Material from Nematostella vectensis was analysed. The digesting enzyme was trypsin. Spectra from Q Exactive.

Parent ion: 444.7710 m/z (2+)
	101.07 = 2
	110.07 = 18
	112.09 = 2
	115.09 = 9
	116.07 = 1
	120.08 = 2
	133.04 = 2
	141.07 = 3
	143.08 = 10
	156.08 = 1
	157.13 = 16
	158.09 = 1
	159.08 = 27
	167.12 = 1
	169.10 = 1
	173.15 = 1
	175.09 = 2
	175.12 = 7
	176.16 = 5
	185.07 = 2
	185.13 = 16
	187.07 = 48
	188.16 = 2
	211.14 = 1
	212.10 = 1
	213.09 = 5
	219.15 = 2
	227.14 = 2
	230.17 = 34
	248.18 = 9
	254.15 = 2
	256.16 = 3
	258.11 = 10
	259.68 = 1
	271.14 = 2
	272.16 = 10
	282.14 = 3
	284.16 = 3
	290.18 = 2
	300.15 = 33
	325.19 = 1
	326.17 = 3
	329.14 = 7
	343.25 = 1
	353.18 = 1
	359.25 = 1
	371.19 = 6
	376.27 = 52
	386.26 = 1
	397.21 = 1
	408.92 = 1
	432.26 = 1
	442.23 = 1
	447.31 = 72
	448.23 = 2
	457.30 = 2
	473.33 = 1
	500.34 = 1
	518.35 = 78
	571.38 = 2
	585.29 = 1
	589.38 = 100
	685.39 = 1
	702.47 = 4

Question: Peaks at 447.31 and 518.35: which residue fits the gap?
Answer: For a gap of 71.04, the match is alanine (A), with residue mass 71.04.

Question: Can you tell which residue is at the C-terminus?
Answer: K, lysine.

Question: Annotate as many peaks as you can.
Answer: y(1) (376.27), y(2) (447.31), y(3) (518.35), y(4) (589.38), y(5) (702.47), b(2) (187.07), b(3) (300.15), b(4) (371.19), b(5) (442.23), y(1)-NH3 (359.25), y(3)-H2O (500.34), y(4)-H2O (571.38), b(3)-H2O (282.14), b(4)-H2O (353.18), a(2) (159.08), a(3) (272.16), internal AA-CO (115.09), internal AA (143.08), internal AI-CO (157.13), internal AI (185.13), internal AIA (256.16), whole tag (230.17)

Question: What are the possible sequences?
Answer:
1) DAIAAAK(+229.16) (prob. 95%)